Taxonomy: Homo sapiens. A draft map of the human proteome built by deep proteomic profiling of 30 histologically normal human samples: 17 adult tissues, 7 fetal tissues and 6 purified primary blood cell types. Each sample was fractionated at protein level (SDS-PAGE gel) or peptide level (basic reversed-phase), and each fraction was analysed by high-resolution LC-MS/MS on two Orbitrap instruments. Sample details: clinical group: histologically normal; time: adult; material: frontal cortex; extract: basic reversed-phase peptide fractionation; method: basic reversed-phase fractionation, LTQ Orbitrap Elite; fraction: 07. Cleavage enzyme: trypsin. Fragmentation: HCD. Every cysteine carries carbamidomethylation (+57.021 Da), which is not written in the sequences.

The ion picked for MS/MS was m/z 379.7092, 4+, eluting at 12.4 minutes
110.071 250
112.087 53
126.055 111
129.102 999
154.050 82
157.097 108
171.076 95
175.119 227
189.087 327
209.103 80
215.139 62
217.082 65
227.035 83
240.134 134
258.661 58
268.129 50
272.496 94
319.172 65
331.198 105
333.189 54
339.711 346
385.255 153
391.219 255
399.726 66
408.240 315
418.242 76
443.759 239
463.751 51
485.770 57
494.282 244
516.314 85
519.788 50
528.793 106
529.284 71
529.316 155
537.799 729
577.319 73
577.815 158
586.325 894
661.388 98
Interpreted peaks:
mz,ion
175.12,y1
385.26,y3
339.71,y5²⁺
408.24,y6²⁺
272.50,y6³⁺
443.76,y7²⁺
494.28,y8²⁺
537.80,y9²⁺
586.33,y10²⁺
391.22,y10³⁺
217.08,b2
661.39,y5-NH3
331.20,y5-NH3²⁺
399.73,y6-NH3²⁺
485.77,y8-NH3²⁺
528.79,y9-H2O²⁺
529.28,y9-NH3²⁺
577.32,y10-H2O²⁺
577.82,y10-NH3²⁺
189.09,a2
209.10,AH internal
110.07,imm H
112.09,imm R-NH3
Top candidate: SEKPSTAHHRPLR
Conf.: 99%
Mods: none
Elemental formula: C64H106N24O19
Precursor error: +0.7 ppm
Share of listed intensity explained: 68%
Organism: Homo sapiens
Neutral mass: 1514.808 Da
Residues whose order the peaks leave open: S1-E2, H9-R10, P11-L12